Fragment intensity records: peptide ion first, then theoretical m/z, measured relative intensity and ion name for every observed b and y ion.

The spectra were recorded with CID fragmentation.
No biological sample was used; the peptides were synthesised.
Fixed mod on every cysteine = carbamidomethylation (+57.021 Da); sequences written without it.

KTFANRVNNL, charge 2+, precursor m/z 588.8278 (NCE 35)
230.150 9 b2
246.145 4 y2
359.703 4 b6^2
360.188 7 y3
377.218 2 b3
400.722 2 y7^2
409.238 3 b7^2
448.255 2 b4
459.256 5 y4
466.259 9 b8^2
474.257 5 y8^2
523.281 55 b9^2
524.780 10 y9^2
562.298 10 b5
615.357 6 y5
718.399 9 b6
729.400 25 y6
800.437 39 y7
817.468 20 b7
931.511 12 b8
947.506 79 y8
1048.553 100 y9

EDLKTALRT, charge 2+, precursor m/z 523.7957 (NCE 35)
245.077 5 b2
276.167 2 y2
345.219 9 y6^2
358.161 4 b3
389.251 6 y3
401.761 100 y7^2
459.274 15 y8^2
460.288 27 y4
464.267 33 b8^2
486.256 3 b4
561.336 73 y5
587.304 3 b5
658.341 1 b6
689.430 18 y6
771.425 1 b7
802.515 4 y7

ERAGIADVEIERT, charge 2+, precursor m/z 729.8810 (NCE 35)
276.167 6 y2
286.151 4 b2
357.188 1 b3
405.209 2 y3
414.210 1 b4
431.219 1 y7^2
466.738 2 y8^2
471.238 2 b9^2
518.293 26 y4
527.294 4 b5
527.780 2 b10^2
587.309 1 y11^2
592.301 8 b11^2
598.331 8 b6
647.336 10 y5
665.360 100 y12^2
670.352 81 b12^2
713.358 80 b7
746.404 78 y6
812.426 7 b8
861.431 9 y7
932.468 17 y8
941.469 26 b9
1045.552 3 y9
1054.553 9 b10
1102.574 6 y10
1173.611 17 y11
1183.595 16 b11